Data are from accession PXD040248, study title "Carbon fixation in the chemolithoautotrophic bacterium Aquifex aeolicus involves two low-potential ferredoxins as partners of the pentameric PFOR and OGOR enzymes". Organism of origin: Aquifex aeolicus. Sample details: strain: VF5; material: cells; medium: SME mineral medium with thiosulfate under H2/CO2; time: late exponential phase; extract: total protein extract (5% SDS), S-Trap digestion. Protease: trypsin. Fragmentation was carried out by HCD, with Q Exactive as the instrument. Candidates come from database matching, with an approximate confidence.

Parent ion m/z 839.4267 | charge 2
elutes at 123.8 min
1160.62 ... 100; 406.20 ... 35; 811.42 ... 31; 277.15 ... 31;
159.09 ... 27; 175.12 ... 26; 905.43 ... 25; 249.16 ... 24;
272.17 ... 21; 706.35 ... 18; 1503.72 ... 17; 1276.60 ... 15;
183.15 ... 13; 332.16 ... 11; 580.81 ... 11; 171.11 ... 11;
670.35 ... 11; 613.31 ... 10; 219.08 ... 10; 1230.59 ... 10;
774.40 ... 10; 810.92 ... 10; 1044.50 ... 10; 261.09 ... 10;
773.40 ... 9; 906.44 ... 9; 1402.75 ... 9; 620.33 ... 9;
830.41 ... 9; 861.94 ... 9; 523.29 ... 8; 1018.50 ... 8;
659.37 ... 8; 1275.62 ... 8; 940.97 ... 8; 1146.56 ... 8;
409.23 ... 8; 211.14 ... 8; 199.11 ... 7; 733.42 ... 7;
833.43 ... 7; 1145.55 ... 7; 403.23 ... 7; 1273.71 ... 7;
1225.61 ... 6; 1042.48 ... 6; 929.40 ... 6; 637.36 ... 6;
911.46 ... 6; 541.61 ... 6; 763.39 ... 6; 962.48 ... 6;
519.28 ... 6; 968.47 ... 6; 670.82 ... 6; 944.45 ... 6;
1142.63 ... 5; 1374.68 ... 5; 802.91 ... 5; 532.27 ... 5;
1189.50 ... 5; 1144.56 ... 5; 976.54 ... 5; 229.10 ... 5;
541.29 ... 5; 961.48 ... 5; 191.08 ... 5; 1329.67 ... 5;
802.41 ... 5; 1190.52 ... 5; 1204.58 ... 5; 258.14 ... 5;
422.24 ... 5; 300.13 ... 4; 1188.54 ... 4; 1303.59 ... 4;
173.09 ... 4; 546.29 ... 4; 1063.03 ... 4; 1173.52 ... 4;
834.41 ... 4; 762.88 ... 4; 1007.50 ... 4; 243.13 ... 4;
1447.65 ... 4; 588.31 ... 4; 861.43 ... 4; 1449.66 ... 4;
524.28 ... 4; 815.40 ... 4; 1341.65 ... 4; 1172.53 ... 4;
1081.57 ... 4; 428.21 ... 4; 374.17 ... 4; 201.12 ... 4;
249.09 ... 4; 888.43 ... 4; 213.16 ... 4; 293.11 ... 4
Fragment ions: 175.12: y1; 403.23: y3; 532.27: y4; 905.43: y7; 219.08: b2; 332.16: b3; 773.40: b6; 1146.56: b9; 1275.62: b10; 1374.68: b11; 1503.72: b12; 1044.50: y8-NH3; 1230.59: y9-NH3; 1329.67: y10-NH3; 191.08: a2; 830.41: prec-H2O++; 374.17: internal PFE; 159.09: imm W
Best match: SMIVWRPFEEVER (99%)
Chemical formula: C76H116N20O21S
Theoretical neutral mass: 1676.8345 Da
Mass error: +2.6 ppm
Share of listed intensity explained: 22%
Cleavages seen: 7 of 12
Source protein: Small heat shock protein (Class I) (hspC, O67316)
Species: Aquifex aeolicus
Probable second peptide in the scan: LYELPSGSVIGTSSLR/2 at m/z 839.95, with 277.15: b2; 406.20: b3; 519.28: b4; 620.33: y6; 733.42: y7; 976.54: y10; 1160.62: y12; 1273.71: y13; 1402.75: y14